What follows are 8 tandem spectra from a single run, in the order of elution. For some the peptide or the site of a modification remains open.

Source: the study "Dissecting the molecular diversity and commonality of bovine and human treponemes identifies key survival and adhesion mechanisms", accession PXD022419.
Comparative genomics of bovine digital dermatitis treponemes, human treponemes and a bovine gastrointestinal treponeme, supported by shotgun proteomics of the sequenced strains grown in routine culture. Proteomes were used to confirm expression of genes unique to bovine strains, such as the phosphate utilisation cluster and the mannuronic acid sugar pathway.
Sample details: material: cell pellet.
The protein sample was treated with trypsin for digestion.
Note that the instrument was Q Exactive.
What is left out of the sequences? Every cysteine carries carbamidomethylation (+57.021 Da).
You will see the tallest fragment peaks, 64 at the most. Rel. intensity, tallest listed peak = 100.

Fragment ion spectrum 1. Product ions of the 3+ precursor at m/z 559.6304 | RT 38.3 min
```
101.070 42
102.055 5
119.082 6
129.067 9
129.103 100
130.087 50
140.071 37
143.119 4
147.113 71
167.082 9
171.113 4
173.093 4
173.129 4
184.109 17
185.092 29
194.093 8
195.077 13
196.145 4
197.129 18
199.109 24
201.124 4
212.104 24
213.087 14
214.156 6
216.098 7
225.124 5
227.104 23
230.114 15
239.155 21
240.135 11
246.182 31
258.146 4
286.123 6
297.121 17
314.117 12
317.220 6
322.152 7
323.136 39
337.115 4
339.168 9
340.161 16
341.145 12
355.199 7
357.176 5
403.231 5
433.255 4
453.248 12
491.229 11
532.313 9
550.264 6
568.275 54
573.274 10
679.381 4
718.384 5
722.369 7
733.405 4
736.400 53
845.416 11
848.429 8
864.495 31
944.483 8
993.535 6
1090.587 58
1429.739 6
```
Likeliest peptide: TAYILGAGPCLENAVK
Certainty: moderate
Also possible: n/a
Neutral mass: 1675.869 Da
Marked peaks:
m/z 102.055: E immonium
m/z 129.103: y1-H2O
m/z 130.087: y1-NH3
m/z 147.113: y1
m/z 173.093: b2
m/z 246.182: y2
m/z 317.220: y3

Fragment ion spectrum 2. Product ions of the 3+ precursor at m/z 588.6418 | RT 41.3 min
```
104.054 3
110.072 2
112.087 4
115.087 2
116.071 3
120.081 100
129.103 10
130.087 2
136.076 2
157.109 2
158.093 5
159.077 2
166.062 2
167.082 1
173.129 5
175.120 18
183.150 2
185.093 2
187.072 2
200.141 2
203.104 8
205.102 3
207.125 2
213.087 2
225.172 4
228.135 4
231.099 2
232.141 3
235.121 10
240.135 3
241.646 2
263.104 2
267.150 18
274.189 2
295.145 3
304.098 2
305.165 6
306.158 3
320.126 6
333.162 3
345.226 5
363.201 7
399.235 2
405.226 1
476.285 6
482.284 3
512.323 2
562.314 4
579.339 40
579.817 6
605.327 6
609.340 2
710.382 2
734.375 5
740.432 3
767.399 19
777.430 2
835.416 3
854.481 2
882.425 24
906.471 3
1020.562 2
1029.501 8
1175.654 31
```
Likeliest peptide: EKLNLETTTEEISTR
Certainty: high
Also possible: n/a
Neutral mass: 1762.904 Da
Marked peaks:
m/z 112.087: R-NH3 immonium
m/z 157.109: y1-H2O
m/z 158.093: y1-NH3
m/z 175.120: y1
m/z 240.135: b2-H2O
m/z 363.201: y3
m/z 476.285: y4
m/z 605.327: y5
m/z 710.382: b6-NH3
m/z 734.375: y6
m/z 835.416: y7
Looks chimeric with: FFDGMPHAVR, charge 2, m/z 588.79; its peaks: y2 274.189, b2 295.145, y3 345.226, y4 482.284, y5 579.339, y7 767.399, y8 882.425, y9 1029.501

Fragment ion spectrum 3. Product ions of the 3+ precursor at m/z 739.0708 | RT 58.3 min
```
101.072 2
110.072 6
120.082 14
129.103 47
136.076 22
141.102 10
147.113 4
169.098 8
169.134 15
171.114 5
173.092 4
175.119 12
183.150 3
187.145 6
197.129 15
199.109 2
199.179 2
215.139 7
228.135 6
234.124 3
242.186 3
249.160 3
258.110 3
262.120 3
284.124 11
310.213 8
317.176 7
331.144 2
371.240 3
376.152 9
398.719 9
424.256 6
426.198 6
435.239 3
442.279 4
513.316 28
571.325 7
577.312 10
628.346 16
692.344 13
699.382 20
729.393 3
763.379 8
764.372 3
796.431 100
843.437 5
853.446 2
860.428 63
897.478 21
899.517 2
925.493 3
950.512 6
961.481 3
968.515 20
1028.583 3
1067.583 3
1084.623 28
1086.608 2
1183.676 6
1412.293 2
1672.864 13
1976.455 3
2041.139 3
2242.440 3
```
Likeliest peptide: KLPVLNFSAGGVATPADAALM[Oxidation]R
Certainty: high
Also possible: n/a
Neutral mass: 2214.191 Da
Marked peaks:
m/z 120.082: F immonium
m/z 175.119: y1
m/z 228.135: internal-GVA
m/z 242.186: b2
m/z 258.110: internal-ADA
m/z 284.124: internal-PAD
m/z 310.213: internal-LPV
m/z 371.240: y3-CH4SO
m/z 424.256: internal-PVLN
m/z 426.198: internal-PADAA
m/z 435.239: y3
m/z 442.279: y4-CH4SO
m/z 513.316: y5-CH4SO
m/z 571.325: internal-PVLNF
m/z 577.312: y5
m/z 628.346: y6-CH4SO
m/z 692.344: y6
m/z 699.382: y7-CH4SO
m/z 763.379: y7
m/z 796.431: y8-CH4SO
m/z 860.428: y8
m/z 897.478: y9-CH4SO
m/z 961.481: y9
m/z 968.515: y10-CH4SO
m/z 1067.583: b11-NH3
m/z 1084.623: b11
m/z 1183.676: b12

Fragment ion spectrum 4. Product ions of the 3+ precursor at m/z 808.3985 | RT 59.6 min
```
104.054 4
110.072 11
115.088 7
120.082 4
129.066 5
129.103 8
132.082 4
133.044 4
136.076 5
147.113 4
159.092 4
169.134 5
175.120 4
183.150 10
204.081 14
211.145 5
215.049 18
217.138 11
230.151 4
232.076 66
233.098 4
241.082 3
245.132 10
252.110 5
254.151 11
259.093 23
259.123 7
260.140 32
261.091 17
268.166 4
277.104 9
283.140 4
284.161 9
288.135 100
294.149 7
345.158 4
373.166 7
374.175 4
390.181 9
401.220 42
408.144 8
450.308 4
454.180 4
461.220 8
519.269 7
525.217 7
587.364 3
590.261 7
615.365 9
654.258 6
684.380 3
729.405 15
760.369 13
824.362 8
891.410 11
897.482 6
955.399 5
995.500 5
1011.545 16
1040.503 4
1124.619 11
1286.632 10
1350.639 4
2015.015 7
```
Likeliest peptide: ACIPLGPLHNPANIMGIEACM[Oxidation]K
Certainty: high
Also possible: n/a
Neutral mass: 2422.174 Da
Marked peaks:
m/z 104.054: M immonium
m/z 110.072: H immonium
m/z 129.103: y1-H2O
m/z 133.044: C(cam) immonium
m/z 147.113: y1
m/z 204.081: a2
m/z 230.151: y2-CH4SO
m/z 232.076: b2
m/z 268.166: internal-PLG
m/z 283.140: internal-NPA
m/z 294.149: y2
m/z 345.158: b3
m/z 390.181: y3-CH4SO
m/z 454.180: y3
m/z 461.220: y4-CH4SO
m/z 525.217: y4
m/z 590.261: y5-CH4SO
m/z 615.365: internal-PLGPLH
m/z 654.258: y5
m/z 760.369: y7-CH4SO
m/z 824.362: y7
m/z 891.410: y8-CH4SO
m/z 955.399: y8
m/z 1286.632: y12-CH4SO
m/z 1350.639: y12
m/z 2015.015: y19-CH4SO

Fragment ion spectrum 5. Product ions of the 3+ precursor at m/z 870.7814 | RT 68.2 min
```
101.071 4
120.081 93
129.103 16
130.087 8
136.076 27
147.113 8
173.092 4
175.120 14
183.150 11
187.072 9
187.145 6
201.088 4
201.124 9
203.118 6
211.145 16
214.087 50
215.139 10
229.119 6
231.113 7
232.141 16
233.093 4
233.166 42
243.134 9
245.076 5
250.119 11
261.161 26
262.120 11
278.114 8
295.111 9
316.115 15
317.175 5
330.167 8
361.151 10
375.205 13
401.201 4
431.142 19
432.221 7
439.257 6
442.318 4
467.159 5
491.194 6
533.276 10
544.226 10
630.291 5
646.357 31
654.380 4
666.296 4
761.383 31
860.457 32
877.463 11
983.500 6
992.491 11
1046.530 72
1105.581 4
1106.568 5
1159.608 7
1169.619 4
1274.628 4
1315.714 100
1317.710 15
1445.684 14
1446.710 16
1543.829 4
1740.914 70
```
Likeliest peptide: LFNYTLDAEDIPLLDSKEAESVK
Certainty: high
Also possible: n/a
Neutral mass: 2609.322 Da
Marked peaks:
m/z 120.081: F immonium
m/z 129.103: y1-H2O
m/z 130.087: y1-NH3
m/z 136.076: Y immonium
m/z 147.113: y1
m/z 233.166: a2
m/z 261.161: b2
m/z 316.115: internal-DAE
m/z 330.167: internal-TLD
m/z 375.205: b3
m/z 431.142: internal-DAED
m/z 439.257: internal-DIPL
m/z 877.463: y8
m/z 992.491: y9
m/z 1105.581: y10
m/z 1315.714: y12
m/z 1543.829: y14
Looks chimeric with: FM[Oxidation]GDNIWVDLTAEGR, charge 2, m/z 870.41; its peaks: y1 175.120, y2 232.141, b2 295.111, y4 432.221, b4 467.159, y6 646.357, y7 761.383, y9 1046.530, y10 1159.608

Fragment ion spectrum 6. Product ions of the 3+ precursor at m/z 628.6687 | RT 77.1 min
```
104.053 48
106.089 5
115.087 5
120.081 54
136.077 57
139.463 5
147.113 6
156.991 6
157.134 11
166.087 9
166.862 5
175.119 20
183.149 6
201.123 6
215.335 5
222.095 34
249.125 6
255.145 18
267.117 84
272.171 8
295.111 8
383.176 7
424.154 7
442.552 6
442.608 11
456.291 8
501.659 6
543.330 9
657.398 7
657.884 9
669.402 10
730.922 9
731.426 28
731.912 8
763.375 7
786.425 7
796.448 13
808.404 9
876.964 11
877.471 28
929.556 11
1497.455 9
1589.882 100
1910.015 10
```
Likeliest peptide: MYEFLDRFINVALPR
Certainty: very high
Also possible: n/a
Neutral mass: 1882.984 Da
Marked peaks:
m/z 104.053: M immonium
m/z 120.081: F immonium
m/z 136.077: Y immonium
m/z 175.119: y1
m/z 255.145: y2-NH3
m/z 267.117: a2
m/z 272.171: y2
m/z 295.111: b2
m/z 424.154: b3
m/z 456.291: y4
m/z 543.330: y9++
m/z 669.402: y6
m/z 730.922: y12++
m/z 786.425: y13-H2O++
m/z 876.964: y14++
m/z 929.556: y8
m/z 1589.882: y13

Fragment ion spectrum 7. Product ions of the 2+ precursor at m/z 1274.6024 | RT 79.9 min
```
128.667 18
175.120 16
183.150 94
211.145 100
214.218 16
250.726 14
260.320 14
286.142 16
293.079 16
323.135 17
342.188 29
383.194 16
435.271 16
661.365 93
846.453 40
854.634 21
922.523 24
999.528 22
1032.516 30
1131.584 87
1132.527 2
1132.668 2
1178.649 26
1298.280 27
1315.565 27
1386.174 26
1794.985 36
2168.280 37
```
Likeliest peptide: GDIPIMMNEDSVDVWANPELFR
Certainty: high
Also possible: n/a
Neutral mass: 2547.190 Da
Marked peaks:
m/z 175.120: y1
m/z 286.142: b3
m/z 342.188: internal-PIM
m/z 383.194: b4
m/z 435.271: y3
m/z 661.365: y5
m/z 846.453: y7
m/z 1032.516: y8
m/z 1131.584: y9

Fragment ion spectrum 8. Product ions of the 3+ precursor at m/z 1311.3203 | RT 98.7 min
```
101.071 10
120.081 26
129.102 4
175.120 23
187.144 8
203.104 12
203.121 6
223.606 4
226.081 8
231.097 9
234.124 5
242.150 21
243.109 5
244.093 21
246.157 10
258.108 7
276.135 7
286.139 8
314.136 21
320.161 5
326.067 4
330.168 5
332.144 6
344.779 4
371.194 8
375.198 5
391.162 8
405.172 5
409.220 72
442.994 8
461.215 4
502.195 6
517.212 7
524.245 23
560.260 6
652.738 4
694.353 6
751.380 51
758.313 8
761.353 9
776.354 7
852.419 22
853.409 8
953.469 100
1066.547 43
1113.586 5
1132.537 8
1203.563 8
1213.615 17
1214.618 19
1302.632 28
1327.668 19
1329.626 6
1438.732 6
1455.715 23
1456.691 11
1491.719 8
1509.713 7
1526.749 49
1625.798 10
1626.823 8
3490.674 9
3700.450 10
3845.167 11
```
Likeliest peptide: TETIDSELKDAVLQEFQDLMVAQNFITTGGIDYAR
Certainty: very high
Also possible: n/a
Neutral mass: 3930.939 Da
Marked peaks:
m/z 101.071: Q immonium
m/z 120.081: F immonium
m/z 175.120: y1
m/z 203.104: a2
m/z 231.097: b2
m/z 242.150: internal-LQ
m/z 243.109: internal-QN
m/z 244.093: internal-QD
m/z 246.157: y2
m/z 258.108: internal-QE
m/z 276.135: internal-FQ
m/z 286.139: internal-DAV
m/z 314.136: b3-H2O
m/z 332.144: b3
m/z 371.194: internal-LQE
m/z 391.162: internal-FQD
m/z 409.220: y3
m/z 461.215: internal-AQNF
m/z 524.245: y4
m/z 560.260: b5
m/z 694.353: y6
m/z 751.380: y7
m/z 758.313: b7-H2O
m/z 852.419: y8
m/z 953.469: y9
m/z 1066.547: y10
m/z 1132.537: b10
m/z 1203.563: b11
m/z 1213.615: y11
m/z 1214.618: y11 13C
m/z 1302.632: b12
m/z 1327.668: y12
m/z 1455.715: y13
m/z 1509.713: y14-NH3
m/z 1526.749: y14
m/z 1625.798: y15